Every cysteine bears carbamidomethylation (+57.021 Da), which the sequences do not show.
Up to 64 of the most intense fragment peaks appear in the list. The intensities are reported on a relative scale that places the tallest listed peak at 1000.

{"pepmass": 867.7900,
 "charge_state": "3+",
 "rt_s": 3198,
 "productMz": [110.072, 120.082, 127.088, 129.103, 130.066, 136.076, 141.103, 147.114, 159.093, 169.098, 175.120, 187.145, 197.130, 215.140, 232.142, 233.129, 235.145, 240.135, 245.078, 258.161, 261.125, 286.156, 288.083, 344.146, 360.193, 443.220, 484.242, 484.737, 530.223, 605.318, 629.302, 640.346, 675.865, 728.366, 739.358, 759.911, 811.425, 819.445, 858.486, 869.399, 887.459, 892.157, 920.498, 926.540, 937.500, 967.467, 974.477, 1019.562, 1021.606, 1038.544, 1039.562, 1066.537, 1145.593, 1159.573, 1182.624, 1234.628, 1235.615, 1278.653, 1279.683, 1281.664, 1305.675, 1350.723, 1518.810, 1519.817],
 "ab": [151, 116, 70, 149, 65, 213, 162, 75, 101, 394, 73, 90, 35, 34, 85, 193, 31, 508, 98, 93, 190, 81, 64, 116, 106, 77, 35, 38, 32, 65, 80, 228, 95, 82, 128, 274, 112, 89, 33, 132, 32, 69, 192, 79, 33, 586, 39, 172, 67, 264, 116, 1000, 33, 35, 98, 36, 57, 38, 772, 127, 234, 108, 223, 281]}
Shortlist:
#1 (+43.01)-AIKWVDEVVPAAPYVTTLETLDK - 90%
Mods: carbamylation on the N-terminus
Theoretical neutral mass: 2600.3738 Da
Backbone bonds with an ion: 9 of 22
From protein: Ethanolamine-phosphate cytidylyltransferase (PCYT2, Q99447)
Position in protein: 82-104
Observed mass: 2600.348 Da
Assigned peaks: y1-H2O 129.103 | Imm-Y 136.076 | internal PA-CO 141.103 | y1 147.114 | Imm-W 159.093 | internal PA 169.098 | internal TL-CO 187.145 | internal VP 197.130 | internal TL 215.140 | internal PY-CO 233.129 | internal PAA 240.135 | internal DE 245.078 | internal WV-CO 258.161 | internal PY 261.125 | internal WV 286.156 | internal VDE 344.146 | internal PYV 360.193 | internal WVDE 530.223 | y5 605.318 | y11^2 640.346 | y12^2 675.865 | y14^2 759.911 | y7 819.445 | y8 920.498 | y9 1019.562 | y10 1182.624 | y11 1279.683 | y12 1350.723 | y14 1518.810 | y14 13C 1519.817

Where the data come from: Organism(s): Homo sapiens. Peptides were fragmented with HCD.